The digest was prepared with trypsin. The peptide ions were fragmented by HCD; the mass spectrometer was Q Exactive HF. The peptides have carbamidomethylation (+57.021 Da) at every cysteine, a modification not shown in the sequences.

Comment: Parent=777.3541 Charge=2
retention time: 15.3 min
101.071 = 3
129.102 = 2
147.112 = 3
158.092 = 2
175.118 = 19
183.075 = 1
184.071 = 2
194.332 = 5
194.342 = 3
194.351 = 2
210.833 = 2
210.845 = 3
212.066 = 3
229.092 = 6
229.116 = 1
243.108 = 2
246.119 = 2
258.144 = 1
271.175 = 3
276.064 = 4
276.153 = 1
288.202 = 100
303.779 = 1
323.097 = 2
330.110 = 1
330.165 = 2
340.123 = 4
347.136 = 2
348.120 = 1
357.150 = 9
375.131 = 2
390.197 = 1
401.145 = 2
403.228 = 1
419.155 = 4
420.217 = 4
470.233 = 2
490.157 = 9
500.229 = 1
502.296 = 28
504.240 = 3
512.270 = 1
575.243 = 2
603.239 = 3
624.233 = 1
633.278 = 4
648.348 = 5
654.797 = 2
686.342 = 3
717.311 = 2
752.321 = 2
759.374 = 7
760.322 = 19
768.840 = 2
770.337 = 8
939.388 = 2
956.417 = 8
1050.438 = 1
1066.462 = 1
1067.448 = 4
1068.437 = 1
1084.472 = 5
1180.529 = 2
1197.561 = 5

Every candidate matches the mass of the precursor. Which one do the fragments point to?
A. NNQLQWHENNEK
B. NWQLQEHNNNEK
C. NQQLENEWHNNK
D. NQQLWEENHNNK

A (NNQLQWHENNEK). Match counts for b and y ions: 12 for A, 4 for B, 2 for C and 2 for D.

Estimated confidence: 0.99
Fragment ions: 147.112 [y1] | 276.153 [y2] | 390.197 [y3] | 504.240 [y4] | 633.278 [y5] | 770.337 [y6] | 956.417 [y7] | 1084.472 [y8] | 1197.561 [y9] | 229.092 [b2] | 357.150 [b3] | 470.233 [b4] | 129.102 [y1-H2O] | 258.144 [y2-H2O] | 752.321 [y6-H2O] | 939.388 [y7-NH3] | 1066.462 [y8-H2O] | 1067.448 [y8-NH3] | 1180.529 [y9-NH3] | 654.797 [y10-NH3 2+] | 212.066 [b2-NH3] | 340.123 [b3-NH3] | 768.840 [p-NH3 2+] | 101.071 [Q immonium]